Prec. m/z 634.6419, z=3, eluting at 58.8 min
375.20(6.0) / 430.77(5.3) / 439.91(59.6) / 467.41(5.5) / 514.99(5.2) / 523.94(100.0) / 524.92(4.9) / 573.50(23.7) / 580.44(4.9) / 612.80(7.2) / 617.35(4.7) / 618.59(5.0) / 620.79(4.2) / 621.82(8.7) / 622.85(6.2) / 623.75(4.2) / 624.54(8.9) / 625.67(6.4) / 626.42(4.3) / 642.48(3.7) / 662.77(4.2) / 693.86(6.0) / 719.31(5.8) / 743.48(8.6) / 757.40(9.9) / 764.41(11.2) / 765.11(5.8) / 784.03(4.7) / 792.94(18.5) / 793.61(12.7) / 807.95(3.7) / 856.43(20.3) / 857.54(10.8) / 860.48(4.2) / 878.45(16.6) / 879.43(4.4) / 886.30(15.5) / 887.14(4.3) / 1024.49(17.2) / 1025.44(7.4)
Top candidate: GFIGPGIDVPAPDM(ox)GTGER, probability 90%
Modifications: oxidation on M14
Calculated mass: 1900.8989 Da
Precursor error: +2.6 ppm
Share of listed intensity explained: 68%
Backbone bonds with an ion: 6 of 18
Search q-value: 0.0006
Precursor neutral mass: 1900.904 Da
Stretches of unproven order: G1-I3, P5-I7, P10-A11, P12-R19
Peaks accounted for:
375.20(6.0) = b4 / 430.77(5.3) = unknown / 439.91(59.6) = y8 2+ / 467.41(5.5) = unknown / 514.99(5.2) = unknown / 523.94(100.0) = y10 2+ / 524.92(4.9) = unknown / 573.50(23.7) = y11 2+ / 580.44(4.9) = unknown / 612.80(7.2) = unknown / 617.35(4.7) = unknown / 618.59(5.0) = unknown / 620.79(4.2) = unknown / 621.82(8.7) = y12-H2O 2+ / 622.85(6.2) = unknown / 623.75(4.2) = unknown / 624.54(8.9) = unknown / 625.67(6.4) = unknown / 626.42(4.3) = unknown / 642.48(3.7) = b7 / 662.77(4.2) = unknown / 693.86(6.0) = unknown / 719.31(5.8) = unknown / 743.48(8.6) = unknown / 757.40(9.9) = b8 / 764.41(11.2) = y15 2+ / 765.11(5.8) = unknown / 784.03(4.7) = unknown / 792.94(18.5) = y16 2+ / 793.61(12.7) = unknown / 807.95(3.7) = unknown / 856.43(20.3) = b9 / 857.54(10.8) = b9 13C / 860.48(4.2) = unknown / 878.45(16.6) = y8 / 879.43(4.4) = y8 13C / 886.30(15.5) = unknown / 887.14(4.3) = unknown / 1024.49(17.2) = b11 / 1025.44(7.4) = b11 13C

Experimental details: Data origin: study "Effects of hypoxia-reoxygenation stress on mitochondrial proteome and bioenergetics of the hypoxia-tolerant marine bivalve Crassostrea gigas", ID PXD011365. The biological source of the sample is Magallana gigas. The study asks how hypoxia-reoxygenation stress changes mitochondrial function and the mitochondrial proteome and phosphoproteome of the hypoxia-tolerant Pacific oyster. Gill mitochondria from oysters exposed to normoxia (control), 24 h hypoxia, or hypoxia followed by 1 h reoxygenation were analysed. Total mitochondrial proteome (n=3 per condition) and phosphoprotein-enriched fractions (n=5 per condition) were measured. Recorded for this sample: material: gill mitochondria. Protein digestion was performed with trypsin. The fragments were produced by CID. Fragment masses are of low resolution, good to about 0.5 m/z.